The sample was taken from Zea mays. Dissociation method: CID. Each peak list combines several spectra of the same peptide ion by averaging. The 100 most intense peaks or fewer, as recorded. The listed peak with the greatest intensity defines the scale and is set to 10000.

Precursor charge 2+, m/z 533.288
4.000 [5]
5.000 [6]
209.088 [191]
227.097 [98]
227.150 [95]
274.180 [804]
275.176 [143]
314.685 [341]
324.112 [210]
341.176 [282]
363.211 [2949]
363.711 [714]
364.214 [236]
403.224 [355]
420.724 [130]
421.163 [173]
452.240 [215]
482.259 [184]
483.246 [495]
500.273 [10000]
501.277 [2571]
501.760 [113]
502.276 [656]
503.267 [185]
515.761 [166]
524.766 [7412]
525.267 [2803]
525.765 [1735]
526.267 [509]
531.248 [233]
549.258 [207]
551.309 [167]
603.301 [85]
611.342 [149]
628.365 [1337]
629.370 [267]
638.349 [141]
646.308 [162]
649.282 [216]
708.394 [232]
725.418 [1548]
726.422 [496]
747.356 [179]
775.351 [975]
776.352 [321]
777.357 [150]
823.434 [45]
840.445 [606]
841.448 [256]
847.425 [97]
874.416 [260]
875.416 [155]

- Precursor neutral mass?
  1064.561 Da, where the mass equals 2 times (m/z − 1.00728).

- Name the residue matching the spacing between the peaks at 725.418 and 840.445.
  Gap: 115.027 | Match: aspartate (D) | Residue mass: 115.027

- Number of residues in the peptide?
  The peptide is 9 residues long.

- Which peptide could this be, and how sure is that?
  QPDPKPEVR
Conf.: confident

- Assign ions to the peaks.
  {"209.088": "b2-17", "227.097": "PE internal", "274.180": "y2", "314.685": "y5^2", "324.112": "b3-17", "341.176": "DPK internal", "363.211": "y6^2", "363.711": "y6^2 isotope", "364.214": "y6^2 2nd isotope", "403.224": "y3", "420.724": "y7^2", "421.163": "b4-17", "452.240": "PKPE internal", "482.259": "y4-18", "483.246": "y4-17", "500.273": "y4", "501.277": "y4 isotope", "502.276": "y4 2nd isotope", "524.766": "precursor-17^2", "525.267": "precursor-17^2 isotope", "525.765": "precursor-17^2 2nd isotope", "526.267": "precursor-17^2 3rd isotope", "549.258": "b5-17", "551.309": "PKPEV internal", "611.342": "y5-17", "628.365": "y5", "629.370": "y5 isotope", "646.308": "b6-17", "708.394": "y6-17", "725.418": "y6", "726.422": "y6 isotope", "775.351": "b7-17", "776.352": "b7-17 isotope", "777.357": "b7-17 2nd isotope", "840.445": "y7", "841.448": "y7 isotope", "874.416": "b8-17", "875.416": "b8-17 isotope"}